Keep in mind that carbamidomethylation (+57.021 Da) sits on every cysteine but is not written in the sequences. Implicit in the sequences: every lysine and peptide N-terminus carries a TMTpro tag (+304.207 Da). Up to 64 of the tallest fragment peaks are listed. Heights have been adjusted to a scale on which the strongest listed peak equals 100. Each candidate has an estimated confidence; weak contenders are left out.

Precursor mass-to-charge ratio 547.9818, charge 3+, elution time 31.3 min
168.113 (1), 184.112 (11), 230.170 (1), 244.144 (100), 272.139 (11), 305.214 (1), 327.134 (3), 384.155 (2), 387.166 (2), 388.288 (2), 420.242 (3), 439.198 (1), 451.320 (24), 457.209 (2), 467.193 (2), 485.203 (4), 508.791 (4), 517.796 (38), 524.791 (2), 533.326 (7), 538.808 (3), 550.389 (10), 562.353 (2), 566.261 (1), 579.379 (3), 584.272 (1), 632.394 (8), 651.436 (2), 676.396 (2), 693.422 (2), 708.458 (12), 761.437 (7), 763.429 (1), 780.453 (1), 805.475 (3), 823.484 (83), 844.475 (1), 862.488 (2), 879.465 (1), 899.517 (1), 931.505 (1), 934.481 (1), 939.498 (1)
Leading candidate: DIVETSNQK
Estimated probability: 99%
Mods: only the fixed ones | Formula: C58[13C]14H122N14[15N]4O24 | Calculated mass: 1640.9230 Da | Precursor error: +0.3 ppm | Precursor neutral mass: 1640.924 Da | Stretches of unproven order: none
Marked peaks:
451.320	y1
632.394	b3
761.437	b4
533.326	b2
420.242	b1
579.379	y2
693.422	y3
562.353	y2-NH3
862.488	b5
676.396	y3-NH3
763.429	y4-NH3
305.214	intact tag
844.475	b5-H2O
931.505	b6-H2O
780.453	y4

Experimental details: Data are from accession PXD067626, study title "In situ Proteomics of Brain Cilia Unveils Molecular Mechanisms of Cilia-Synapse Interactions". Species: Mus musculus. Sample conditions: extract: streptavidin-enriched biotinylated proteins; fraction: fraction 4. Digestion of the proteins employed trypsin. Fragmentation method: HCD.